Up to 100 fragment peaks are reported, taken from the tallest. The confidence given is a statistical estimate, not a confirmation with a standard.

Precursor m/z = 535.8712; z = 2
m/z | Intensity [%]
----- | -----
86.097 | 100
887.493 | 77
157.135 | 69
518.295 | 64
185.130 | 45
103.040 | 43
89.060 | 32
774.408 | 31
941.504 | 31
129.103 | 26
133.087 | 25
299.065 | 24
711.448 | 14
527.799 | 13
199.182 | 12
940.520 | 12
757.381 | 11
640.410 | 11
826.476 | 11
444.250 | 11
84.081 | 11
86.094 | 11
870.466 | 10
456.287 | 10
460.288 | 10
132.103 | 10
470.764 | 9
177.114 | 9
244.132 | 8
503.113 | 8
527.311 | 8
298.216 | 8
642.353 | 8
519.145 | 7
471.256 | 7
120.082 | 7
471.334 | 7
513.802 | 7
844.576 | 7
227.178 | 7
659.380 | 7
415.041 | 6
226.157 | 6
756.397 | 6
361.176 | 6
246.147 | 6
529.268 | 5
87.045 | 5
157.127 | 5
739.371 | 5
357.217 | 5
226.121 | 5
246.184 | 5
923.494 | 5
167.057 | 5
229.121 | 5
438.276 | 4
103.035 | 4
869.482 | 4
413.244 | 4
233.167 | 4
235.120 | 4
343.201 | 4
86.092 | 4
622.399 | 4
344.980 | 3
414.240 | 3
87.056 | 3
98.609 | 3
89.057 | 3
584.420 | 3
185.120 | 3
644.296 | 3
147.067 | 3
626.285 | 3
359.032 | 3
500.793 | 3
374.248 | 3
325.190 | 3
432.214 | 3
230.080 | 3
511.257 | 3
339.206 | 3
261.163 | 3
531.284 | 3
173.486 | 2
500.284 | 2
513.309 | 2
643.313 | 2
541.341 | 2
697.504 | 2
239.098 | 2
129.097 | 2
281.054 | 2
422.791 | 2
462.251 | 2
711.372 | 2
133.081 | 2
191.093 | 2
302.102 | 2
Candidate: LLFLLPKKV
Chance of being right: 90%
Also possible: none close
PTMs: none | Elemental formula: C55H95N11O10 | Theoretical neutral mass: 1069.7263 Da | Precursor mass error: +1.4 ppm | Matched intensity: 16% | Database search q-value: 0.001 | Neutral mass: 1069.728 Da
Peaks accounted for:
- y2+, 246.184
- y4+, 471.334
- y5+, 584.420
- y6+, 697.504
- y7+, 844.576
- y7++, 422.791
- b2+, 227.178
- b3+, 374.248
- a2+, 199.182
- imm. K-NH3, 84.081
- imm. L/I, 86.097
- imm. F, 120.082
Probable second peptide in the scan: ALLDKVADNL (2+), giving y1+ 132.103, b2+ 185.130, y2+ 246.147, b3+ 298.216, y3+ 361.176, b4+ 413.244, y4+ 432.214, y5+ 531.284, b5+ 541.341, b6+ 640.410, y6+ 659.380, b7+ 711.448, y7+ 774.408, b8+ 826.476, y8+ 887.493, b9+ 940.520

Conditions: The sample material stems from Homo sapiens. Sample conditions: run type: fraction series; strain: SK-N-MC expressing HLA-A*02:01; material: cells; health: Ewing sarcoma; treatment: interferon gamma; dose: 100 IU/mL; time: 24 h; extract: HLA class I peptides (bb7.2 immunoprecipitation); fraction: 2. Undigested sample; no protease applied. The instrument in this experiment was Orbitrap Fusion; ions were fragmented by HCD.